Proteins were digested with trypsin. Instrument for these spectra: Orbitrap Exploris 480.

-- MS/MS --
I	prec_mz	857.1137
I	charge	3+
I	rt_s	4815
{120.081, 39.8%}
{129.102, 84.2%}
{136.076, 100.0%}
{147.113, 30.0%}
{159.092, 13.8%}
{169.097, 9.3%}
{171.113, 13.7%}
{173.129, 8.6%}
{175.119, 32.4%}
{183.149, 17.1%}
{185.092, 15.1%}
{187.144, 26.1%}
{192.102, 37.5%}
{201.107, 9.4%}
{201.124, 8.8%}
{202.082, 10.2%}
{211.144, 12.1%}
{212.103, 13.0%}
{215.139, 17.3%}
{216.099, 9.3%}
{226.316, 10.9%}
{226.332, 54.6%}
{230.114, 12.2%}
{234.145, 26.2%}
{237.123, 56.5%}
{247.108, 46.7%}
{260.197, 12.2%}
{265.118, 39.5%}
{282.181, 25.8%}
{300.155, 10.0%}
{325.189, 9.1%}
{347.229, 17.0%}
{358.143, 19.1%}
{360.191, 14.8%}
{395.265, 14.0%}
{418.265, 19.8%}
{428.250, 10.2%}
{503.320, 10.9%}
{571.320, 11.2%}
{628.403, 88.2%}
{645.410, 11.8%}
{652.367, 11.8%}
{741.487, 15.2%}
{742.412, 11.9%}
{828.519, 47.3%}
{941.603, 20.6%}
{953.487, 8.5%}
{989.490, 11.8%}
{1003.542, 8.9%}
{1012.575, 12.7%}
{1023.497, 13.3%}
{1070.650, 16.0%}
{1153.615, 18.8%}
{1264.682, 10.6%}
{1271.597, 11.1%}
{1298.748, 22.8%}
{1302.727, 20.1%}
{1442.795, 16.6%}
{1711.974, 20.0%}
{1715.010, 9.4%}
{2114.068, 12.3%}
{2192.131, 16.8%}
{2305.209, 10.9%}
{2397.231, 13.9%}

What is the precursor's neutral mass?
2568.319 Da, from (m/z − 1.00728) × 3.

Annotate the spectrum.
imm(Y) 136.076 | y6 628.403 | y1-H2O 129.102 | a2 237.123 | y8 828.519 | b2-H2O 247.108 | b2 265.118 | y1 147.113 | y2 234.145 | internal-TL-CO 187.144 | internal-PIA 282.181 | y12 1298.748 | y9 941.603 | y4 418.265 | internal-PME 358.143 | internal-TL 215.139 | internal-LP-CO 183.149 | y3 347.229 | y21 2192.131 | y14 1442.795 | y10 1070.650 | y7 741.487 | internal-SP 185.092 | b3-H2O 360.191 | internal-LPIA 395.265 | internal-LG 171.113 | internal-LP 211.144 | b12 1271.597 | y22 2305.209 | internal-LGE 300.155 | internal-SQ 216.099 | y19(2+) 1003.542 | y4-NH3(2+) 201.124

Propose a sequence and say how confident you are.
YTLGESQGYKGSPMEISLPIALSK
Match confidence: 99%
Probably co-isolated: QTIGNSC[+57.0215]GTIGLIHAVANNQDKLEFEDGSVLK [z=4] - b2 230.114 | y2 260.197 | y5 503.320 | y9 1023.497 | y11 1264.682 | y22 2397.231